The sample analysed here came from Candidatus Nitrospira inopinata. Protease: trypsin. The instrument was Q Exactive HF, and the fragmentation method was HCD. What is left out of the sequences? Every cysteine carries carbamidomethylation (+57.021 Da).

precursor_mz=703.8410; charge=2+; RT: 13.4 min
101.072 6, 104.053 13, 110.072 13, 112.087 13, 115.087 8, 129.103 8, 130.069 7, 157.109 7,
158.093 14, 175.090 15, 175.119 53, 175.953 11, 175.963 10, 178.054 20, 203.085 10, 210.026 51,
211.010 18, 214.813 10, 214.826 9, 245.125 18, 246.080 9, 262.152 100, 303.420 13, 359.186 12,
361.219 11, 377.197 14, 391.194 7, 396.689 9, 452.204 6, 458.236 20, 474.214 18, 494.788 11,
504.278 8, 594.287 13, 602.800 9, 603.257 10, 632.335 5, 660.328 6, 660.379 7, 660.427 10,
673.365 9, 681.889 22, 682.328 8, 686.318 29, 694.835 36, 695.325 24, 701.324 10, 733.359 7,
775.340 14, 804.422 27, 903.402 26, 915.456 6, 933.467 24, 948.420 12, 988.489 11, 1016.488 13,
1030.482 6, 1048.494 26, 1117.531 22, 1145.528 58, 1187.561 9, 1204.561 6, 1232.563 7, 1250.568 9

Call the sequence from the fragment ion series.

The precursor is at m/z 703.8410, its charge is 2+, and its neutral mass is 1405.667 Da.

Stepping through the y ions from the C-terminus, beginning from water plus a proton (19.018):
y1 175.119: +156.101 = R
y2 262.152: +87.033 = S
y3 391.194: +129.042 = E
y4 504.278: +113.084 = L/I
y5 632.335: +128.057 = Q
y7 804.422: +172.087 = a gap, perhaps A + T
y8 933.467: +129.045 = E
y9 1048.494: +115.027 = D
Spacing between the final y ion and MH+: 358.18 = a gap, left open

b ions read from the N-terminal end; the starting point is a proton (1.007):
b2 203.085: +202.078 = a gap, perhaps A + M, or D + S, or T + T
b3 359.186: +156.101 = R
b4 474.214: +115.028 = D
b5 603.257: +129.043 = E
b7 775.340: +172.083 = a gap, perhaps A + T
b8 903.402: +128.062 = Q
b9 1016.488: +113.086 = L/I
b10 1145.528: +129.040 = E
b11 1232.563: +87.035 = S
Final b -> MH+ less water: 156.10 = R

From these steps alone: [202.078 Da]RDE[172.083 Da]QLESR. L = Leu or Ile.

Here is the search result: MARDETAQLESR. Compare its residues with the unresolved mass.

MA accounts for the 202.078 gap (calc. 202.078).
TA accounts for the 172.083 gap (calc. 172.085).
Total: 1405.662 Da calculated, 1405.667 Da from the precursor.

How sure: very high, 99%
Ions assigned: 101.07 imm. Q | 104.05 imm. M | 112.09 imm. R-17 | 157.11 y1-18 | 158.09 y1-17 | 175.09 a2 | 175.12 y1 | 203.09 b2 | 245.13 y2-17 | 262.15 y2 | 359.19 b3 | 391.19 y3 | 452.20 b8(2+) | 474.21 b4 | 504.28 y4 | 594.29 y10-17(2+) | 602.80 y10(2+) | 603.26 b5 | 632.34 y5 | 694.84 parent-18(2+) | 695.33 parent-17(2+) | 775.34 b7 | 804.42 y7 | 903.40 b8 | 915.46 y8-18 | 933.47 y8 | 988.49 a9 | 1016.49 b9 | 1030.48 y9-18 | 1048.49 y9 | 1117.53 a10 | 1145.53 b10 | 1187.56 y10-17 | 1204.56 a11 | 1232.56 b11